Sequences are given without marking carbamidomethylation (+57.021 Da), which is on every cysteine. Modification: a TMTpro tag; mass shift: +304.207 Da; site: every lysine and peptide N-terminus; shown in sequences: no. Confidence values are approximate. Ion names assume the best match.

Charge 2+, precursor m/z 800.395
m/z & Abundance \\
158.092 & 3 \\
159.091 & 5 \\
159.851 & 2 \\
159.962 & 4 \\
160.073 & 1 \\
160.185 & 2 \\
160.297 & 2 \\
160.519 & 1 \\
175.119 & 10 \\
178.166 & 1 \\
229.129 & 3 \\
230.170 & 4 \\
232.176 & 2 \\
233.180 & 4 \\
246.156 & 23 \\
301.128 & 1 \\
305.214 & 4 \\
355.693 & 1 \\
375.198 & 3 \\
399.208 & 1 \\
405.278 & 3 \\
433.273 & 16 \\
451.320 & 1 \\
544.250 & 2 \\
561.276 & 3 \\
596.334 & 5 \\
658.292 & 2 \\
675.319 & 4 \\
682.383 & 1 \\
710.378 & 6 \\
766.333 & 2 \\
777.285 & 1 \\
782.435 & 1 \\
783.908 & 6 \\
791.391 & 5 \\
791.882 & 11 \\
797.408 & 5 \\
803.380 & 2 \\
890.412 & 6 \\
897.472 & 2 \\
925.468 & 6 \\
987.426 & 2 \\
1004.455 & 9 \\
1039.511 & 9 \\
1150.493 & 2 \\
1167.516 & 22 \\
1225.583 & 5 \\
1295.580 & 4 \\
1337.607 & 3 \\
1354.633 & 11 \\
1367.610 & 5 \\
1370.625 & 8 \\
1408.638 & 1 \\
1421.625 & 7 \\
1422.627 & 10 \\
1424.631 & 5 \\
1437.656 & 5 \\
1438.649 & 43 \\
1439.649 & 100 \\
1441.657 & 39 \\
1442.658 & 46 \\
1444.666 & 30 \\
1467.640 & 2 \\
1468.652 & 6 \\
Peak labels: 175.119 (y1) | 246.156 (y2) | 375.198 (y3) | 561.276 (y4) | 675.319 (y5) | 803.380 (y6) | 890.412 (y7) | 1004.455 (y8) | 1167.516 (y9) | 433.273 (b1) | 596.334 (b2) | 710.378 (b3) | 797.408 (b4) | 925.468 (b5) | 1039.511 (b6) | 1225.583 (b7) | 1354.633 (b8) | 158.092 (y1-NH3) | 229.129 (y2-NH3) | 544.250 (y4-NH3) | 658.292 (y5-NH3) | 987.426 (y8-NH3) | 1150.493 (y9-NH3) | 1337.607 (b8-NH3) | 1408.638 (b9-NH3) | 405.278 (a1) | 682.383 (a3) | 897.472 (a5) | 791.391 (precursor-H2O++) | 791.882 (precursor-NH3++) | 159.091 (imm(W)) | 305.214 (tag ion)
Assignment: QYNSQNWEAR (prob. 0.99)
Matched intensity: 36%; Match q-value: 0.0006; Cleavage: one end was not made by the enzyme; Residues whose order the peaks leave open: none

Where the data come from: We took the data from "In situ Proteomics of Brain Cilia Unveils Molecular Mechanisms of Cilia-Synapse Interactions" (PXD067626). Sample: Mus musculus. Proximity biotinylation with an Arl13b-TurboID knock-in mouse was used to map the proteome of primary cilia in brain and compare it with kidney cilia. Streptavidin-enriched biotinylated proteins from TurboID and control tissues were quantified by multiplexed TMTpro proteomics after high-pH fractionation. Recorded for this sample: extract: streptavidin-enriched biotinylated proteins; fraction: fraction 4. The digest was prepared with trypsin. Fragmented by HCD.